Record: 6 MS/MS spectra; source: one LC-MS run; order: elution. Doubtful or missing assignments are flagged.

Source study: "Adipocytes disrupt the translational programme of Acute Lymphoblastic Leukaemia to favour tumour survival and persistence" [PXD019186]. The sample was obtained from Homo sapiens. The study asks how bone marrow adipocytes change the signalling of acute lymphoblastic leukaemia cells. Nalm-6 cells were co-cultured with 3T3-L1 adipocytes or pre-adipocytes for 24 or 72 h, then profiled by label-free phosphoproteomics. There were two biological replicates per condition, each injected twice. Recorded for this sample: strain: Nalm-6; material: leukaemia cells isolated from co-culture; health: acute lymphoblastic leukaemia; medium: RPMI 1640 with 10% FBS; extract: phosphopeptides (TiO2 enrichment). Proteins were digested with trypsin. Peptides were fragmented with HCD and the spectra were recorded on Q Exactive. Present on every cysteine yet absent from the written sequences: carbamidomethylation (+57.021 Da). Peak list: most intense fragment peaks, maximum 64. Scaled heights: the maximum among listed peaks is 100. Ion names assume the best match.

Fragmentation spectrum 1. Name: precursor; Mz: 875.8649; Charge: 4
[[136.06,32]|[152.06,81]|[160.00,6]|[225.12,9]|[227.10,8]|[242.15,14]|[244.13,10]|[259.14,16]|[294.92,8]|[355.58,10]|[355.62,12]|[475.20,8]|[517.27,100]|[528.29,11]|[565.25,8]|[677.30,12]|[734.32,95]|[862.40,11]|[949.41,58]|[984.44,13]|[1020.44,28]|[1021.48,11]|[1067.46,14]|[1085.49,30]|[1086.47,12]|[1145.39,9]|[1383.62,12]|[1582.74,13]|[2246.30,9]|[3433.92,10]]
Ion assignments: b2-17 225.12, internal-PE 227.10, b2 242.15, y5^2+ 259.14, y5 517.27, y6 677.30, y7 734.32, y9 949.41, b10 984.44, y10 1020.44, b11-18 1067.46, b11 1085.49, b16 1582.74
Top candidate: LQGTSSHSADTPEASLDS(+79.97)GEGPSGMASQGCPSASR picked at isotope +1 (low); or LQGTSSHSADTPEASLDSGEGPS(+79.97)GMASQGCPSASR picked at isotope +1 (very low); or LQGTSSHSADTPEAS(+79.97)LDSGEGPSGMASQGCPSASR picked at isotope +1 (very low)
Too few site-determining ions to place the modification firmly.

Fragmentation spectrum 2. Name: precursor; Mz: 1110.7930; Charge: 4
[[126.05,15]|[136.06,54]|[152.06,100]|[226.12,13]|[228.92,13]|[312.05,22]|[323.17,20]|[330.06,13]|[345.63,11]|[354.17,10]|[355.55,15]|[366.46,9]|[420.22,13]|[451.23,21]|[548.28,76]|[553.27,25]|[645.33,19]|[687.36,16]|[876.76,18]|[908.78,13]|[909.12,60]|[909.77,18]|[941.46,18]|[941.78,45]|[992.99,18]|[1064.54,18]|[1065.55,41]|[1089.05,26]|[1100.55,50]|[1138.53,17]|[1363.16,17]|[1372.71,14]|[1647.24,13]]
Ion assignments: no assignments
Top candidate: no confident match

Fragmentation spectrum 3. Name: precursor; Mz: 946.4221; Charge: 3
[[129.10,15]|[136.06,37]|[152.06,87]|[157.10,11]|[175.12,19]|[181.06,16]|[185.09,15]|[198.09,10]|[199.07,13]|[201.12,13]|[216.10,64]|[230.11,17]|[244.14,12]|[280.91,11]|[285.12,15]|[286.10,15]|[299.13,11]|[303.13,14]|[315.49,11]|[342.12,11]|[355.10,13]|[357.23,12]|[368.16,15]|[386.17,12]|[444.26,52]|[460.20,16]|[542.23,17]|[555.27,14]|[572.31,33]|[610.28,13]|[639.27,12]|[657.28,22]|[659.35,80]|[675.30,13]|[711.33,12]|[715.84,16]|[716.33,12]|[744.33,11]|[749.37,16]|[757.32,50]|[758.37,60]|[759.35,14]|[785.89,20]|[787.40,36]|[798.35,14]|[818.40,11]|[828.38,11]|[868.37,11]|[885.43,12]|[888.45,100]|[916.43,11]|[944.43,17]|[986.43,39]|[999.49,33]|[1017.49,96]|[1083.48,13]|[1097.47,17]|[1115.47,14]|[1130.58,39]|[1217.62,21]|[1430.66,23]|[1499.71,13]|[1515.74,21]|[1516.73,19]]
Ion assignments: internal-GV-28 129.10, internal-GV 157.10, y1 175.12, internal-SP 185.09, b2-18 198.09, b2-17 199.07, internal-SL 201.12, b2 216.10, internal-TQ 230.11, y2-98 244.14, b3-18 285.12, b3-17 286.10, internal-PSN 299.13, b3 303.13, y2 342.12, y3-98 357.23, internal-SPSN 386.17, y4-98 444.26, y4 542.23, y5-98 572.31, b7-18 657.28, y6-98 659.35, b7 675.30, b8-18 744.33, y6 757.32, y14-98^2+ 758.37, y7-98 787.40, y14-18^2+ 798.35, y7-17 868.37, y8-98 888.45, b10-18 944.43, y8 986.43, y9-98 1017.49, y9-18 1097.47, y9 1115.47, y10-98 1130.58, y11-98 1217.62, y14-98 1515.74
Top candidate: SQSSEGVSSLSSSPSNSLETQSQSLS(+79.97)R picked at isotope +1 (very high)

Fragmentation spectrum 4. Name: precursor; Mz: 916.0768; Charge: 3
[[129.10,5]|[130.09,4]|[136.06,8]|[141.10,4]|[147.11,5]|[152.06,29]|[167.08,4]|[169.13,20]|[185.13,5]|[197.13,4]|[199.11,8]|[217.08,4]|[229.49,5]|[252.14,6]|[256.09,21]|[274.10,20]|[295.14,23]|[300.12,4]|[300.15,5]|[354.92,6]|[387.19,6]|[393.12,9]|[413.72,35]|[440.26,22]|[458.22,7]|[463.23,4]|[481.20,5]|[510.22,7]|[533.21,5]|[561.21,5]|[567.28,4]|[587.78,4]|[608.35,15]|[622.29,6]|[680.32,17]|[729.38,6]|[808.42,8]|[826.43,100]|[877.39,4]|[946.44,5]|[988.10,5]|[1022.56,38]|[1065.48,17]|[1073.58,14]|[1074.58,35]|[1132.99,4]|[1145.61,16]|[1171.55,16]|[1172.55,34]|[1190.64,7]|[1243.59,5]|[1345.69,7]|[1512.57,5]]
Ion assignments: y1-18 129.10, y1-17 130.09, y1 147.11, b2 199.11, internal-GDT-18 256.09, internal-GDT 274.10, b3 300.15, internal-PNT(+79.97) 393.12, y8^2+ 413.72, internal-PPAED 510.22, internal-PNT(+79.97)PA 561.21, b6-98 567.28, y7 729.38, y8-18 808.42, y8 826.43, y10 1022.56, b11-98 1065.48, y12 1190.64
Top candidate: TPTPST(+79.97)PGDTQPNT(+79.97)PAPVPPAEDGIK picked at isotope +1 (low); or TPTPS(+79.97)TPGDTQPNT(+79.97)PAPVPPAEDGIK picked at isotope +1 (very low); or TPTPSTPGDT(+79.97)QPNT(+79.97)PAPVPPAEDGIK picked at isotope +1 (very low)
Too few site-determining ions to place the modification firmly.

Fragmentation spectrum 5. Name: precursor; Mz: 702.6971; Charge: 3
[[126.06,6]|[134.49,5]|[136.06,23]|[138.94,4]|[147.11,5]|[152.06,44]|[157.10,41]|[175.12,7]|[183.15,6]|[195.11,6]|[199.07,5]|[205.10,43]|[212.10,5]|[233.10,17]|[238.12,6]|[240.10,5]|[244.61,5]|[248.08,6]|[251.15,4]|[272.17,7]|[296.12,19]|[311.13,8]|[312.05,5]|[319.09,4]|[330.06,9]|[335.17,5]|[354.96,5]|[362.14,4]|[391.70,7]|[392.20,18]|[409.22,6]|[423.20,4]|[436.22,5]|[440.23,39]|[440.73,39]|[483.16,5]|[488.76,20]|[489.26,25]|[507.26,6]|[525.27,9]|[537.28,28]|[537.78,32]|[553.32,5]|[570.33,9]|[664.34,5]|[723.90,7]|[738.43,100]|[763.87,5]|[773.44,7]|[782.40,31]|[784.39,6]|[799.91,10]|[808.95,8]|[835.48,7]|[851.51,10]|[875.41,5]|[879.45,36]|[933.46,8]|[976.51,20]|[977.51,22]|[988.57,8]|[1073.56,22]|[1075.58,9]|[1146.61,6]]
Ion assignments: y1 175.12, a2 205.10, b2 233.10, b3 362.14, internal-SAHL 409.22, y6-17 553.32, y6 570.33, y15^2+ 723.90, y8 738.43, y16^2+ 773.44, y17^2+ 808.95, y9 851.51, y10 988.57, y12 1146.61
Top candidate: TMEQAVQTASAHLPAPAAVGR (very high)

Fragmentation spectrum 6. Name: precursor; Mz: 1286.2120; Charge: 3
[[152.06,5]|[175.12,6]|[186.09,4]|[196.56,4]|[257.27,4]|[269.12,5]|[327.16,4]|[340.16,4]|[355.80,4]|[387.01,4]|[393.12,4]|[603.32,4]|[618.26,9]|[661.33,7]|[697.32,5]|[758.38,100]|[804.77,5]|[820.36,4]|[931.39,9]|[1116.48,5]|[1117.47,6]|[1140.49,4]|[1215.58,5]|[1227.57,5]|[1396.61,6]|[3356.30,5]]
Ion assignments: y1 175.12, b2 186.09, internal-PGN 269.12, b4 340.16, internal-QPS(+79.97) 393.12, internal-PGNAYD 618.26, y5 661.33, y6 758.38, b10 931.39, b12 1116.48, b12 M+1 1117.47, y9 1140.49, y11-98 1227.57, y12 1396.61
Top candidate: GQPGNAYDGAGQPS(+79.97)AAYLSMSQGAVANANST(+79.97)PPPYER picked at isotope +2 (very low); or GQPGNAYDGAGQPSAAYLSMS(+79.97)QGAVANANST(+79.97)PPPYER picked at isotope +2 (very low); or GQPGNAYDGAGQPSAAYLS(+79.97)MSQGAVANANST(+79.97)PPPYER picked at isotope +2 (very low); or GQPGNAYDGAGQPSAAY(+79.97)LSMSQGAVANANST(+79.97)PPPYER picked at isotope +2 (very low)
Too few site-determining ions to place the modification firmly.